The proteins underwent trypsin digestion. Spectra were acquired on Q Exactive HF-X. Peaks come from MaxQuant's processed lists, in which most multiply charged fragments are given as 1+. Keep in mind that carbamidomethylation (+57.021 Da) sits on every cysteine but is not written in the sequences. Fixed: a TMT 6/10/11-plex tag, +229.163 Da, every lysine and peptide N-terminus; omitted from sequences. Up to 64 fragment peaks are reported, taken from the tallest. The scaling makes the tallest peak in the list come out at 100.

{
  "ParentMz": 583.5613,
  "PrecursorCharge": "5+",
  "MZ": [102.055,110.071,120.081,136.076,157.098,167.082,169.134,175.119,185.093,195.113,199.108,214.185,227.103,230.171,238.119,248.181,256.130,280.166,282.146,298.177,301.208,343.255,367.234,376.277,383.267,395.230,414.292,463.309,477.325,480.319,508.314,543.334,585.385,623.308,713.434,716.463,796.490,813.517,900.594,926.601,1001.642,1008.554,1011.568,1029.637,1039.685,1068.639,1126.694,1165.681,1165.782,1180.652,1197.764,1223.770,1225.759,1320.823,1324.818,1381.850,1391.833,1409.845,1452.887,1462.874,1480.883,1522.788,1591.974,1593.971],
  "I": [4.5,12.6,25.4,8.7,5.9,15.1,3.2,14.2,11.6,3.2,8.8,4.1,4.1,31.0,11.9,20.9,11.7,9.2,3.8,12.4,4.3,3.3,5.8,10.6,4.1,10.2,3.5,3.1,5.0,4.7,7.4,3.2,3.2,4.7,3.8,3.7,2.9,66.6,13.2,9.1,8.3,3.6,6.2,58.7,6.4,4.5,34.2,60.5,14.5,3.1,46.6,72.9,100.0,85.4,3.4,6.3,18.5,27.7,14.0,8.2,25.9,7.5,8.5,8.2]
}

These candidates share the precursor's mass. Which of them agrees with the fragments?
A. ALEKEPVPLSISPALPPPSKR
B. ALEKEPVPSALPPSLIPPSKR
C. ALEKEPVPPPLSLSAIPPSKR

ALEKEPVPSALPPSLIPPSKR, option B.

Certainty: 0.99
Annotated peaks:
102.055: imm E
157.098: internal-PS-CO
167.082: internal-PS-H2O
175.119: y1
185.093: internal-PS
195.113: internal-PP
199.108: internal-EP-CO
227.103: internal-EP
230.171: cleaved tag
238.119: internal-PSA-H2O
256.130: internal-PSA
280.166: internal-PSL-H2O
282.146: internal-PPS
298.177: internal-PSL
301.208: b1
395.230: internal-LPPS
414.292: b2
508.314: internal-PPSLI
543.334: b3
716.463: y4
796.490: y13++
813.517: y5
900.594: b4
926.601: y6
1001.642: a5
1029.637: b5
1039.685: y7
1126.694: b6
1197.764: a7
1223.770: y9
1225.759: b7
1320.823: y10
1381.850: a9
1391.833: b9-H2O
1409.845: b9
1452.887: a10
1462.874: b10-H2O
1480.883: b10
1591.974: y13
1593.971: b11